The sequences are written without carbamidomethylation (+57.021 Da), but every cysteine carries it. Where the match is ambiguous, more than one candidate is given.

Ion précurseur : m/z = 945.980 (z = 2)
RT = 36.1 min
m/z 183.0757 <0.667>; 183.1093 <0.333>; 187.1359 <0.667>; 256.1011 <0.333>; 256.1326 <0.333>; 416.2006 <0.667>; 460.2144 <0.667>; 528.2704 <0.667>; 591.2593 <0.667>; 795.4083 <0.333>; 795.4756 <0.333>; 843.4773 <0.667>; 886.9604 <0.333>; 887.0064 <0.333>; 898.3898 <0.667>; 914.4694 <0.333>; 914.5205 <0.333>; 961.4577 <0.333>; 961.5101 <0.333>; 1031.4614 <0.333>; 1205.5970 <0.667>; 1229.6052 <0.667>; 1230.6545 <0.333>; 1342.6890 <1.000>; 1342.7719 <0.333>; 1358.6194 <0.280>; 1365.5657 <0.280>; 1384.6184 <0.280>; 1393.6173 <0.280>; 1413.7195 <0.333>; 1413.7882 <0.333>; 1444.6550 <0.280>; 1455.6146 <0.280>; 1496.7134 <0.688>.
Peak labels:
843.4773: y_8
914.5205: y_9
1229.6052: y_12
1342.6890: y_13
1413.7195: y_14
460.2144: b_4-H2O
1031.4614: b_10-NH3
Potential peptides:
- NVTYALEDAAVNLVEGGR [0.90]
Formula: C81H131N23O29 | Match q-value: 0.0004 | Observed mass: 1889.945 Da

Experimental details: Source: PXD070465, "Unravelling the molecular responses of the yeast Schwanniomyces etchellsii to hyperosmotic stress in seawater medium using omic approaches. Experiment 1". Cells lysed, protein cleaned on 1D SDS-PAGE gel, trypsin digestion; nanoLC C18, 45 min gradient, TripleTOF 6600plus in SWATH mode, spectral library from gel slices. Sample details: organism: Schwanniomyces etchellsii; strain: CECT 11406; material: yeast cells. Digestion: trypsin. Instrument for these spectra: TripleTOF 6600+.